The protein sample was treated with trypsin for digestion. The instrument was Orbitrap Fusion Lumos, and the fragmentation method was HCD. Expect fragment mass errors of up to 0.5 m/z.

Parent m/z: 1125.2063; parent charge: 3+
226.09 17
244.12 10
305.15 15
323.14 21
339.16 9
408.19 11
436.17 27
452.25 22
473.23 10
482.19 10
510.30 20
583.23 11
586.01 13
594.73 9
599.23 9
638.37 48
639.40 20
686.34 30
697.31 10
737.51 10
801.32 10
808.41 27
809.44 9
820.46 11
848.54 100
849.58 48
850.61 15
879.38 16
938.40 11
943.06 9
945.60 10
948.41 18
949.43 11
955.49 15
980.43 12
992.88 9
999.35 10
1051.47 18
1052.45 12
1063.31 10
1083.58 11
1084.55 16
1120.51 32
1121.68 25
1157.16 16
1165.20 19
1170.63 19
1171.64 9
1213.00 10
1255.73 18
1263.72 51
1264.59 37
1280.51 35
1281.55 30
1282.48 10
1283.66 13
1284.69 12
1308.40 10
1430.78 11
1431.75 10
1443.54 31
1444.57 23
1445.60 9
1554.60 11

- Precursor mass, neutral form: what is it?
  3372.597 Da, which is the difference m/z − 1.00728 multiplied by 3.

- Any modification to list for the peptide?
  Yes. What should be reported: carbamidomethylation on C19.

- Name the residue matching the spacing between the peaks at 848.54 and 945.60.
  With a residue mass of 97.05, proline (P) matches the gap of 97.06.

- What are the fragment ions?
  305.15 → y3+ +SAK
452.25 → y4+ +F
599.23 → y5+ +F
686.34 → y6+ +S
801.32 → y7+ +D
948.41 → y8+ +F
1120.51 → y10+ +GD
1280.51 → y11+ +C[Carbamidomethyl]
1443.54 → y12+ +Y
1263.72 → y21++
226.09 → b2+ +KP
638.37 → b6+
848.54 → b8+ +PL
945.60 → b9+ +P
473.23 → b9++
1170.63 → b11+ +PQ
586.01 → b11++
1283.66 → b12+ +I
1430.78 → b13+ +F
1554.60 → y13-NH3+
820.46 → a8+
1255.73 → a12+
639.40 → b6+ isotope
849.58 → b8+ isotope
949.43 → y8+ isotope
1121.68 → y10+ isotope
1171.64 → b11+ isotope
1281.55 → y11+ isotope
1284.69 → b12+ isotope
1431.75 → b13+ isotope
1444.57 → y12+ isotope

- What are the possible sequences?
  KPQNGIPLPPQIFNEEQYC[Carbamidomethyl]GDFDSFFSAK
How sure: strong, 90%

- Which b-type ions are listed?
  b2, b6, b8, b9, b11, b12 and b13.

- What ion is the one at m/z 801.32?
  You are looking at y7+ at m/z 801.32, which corresponds to the last 7 residues (DSFFSAK), charge 1+.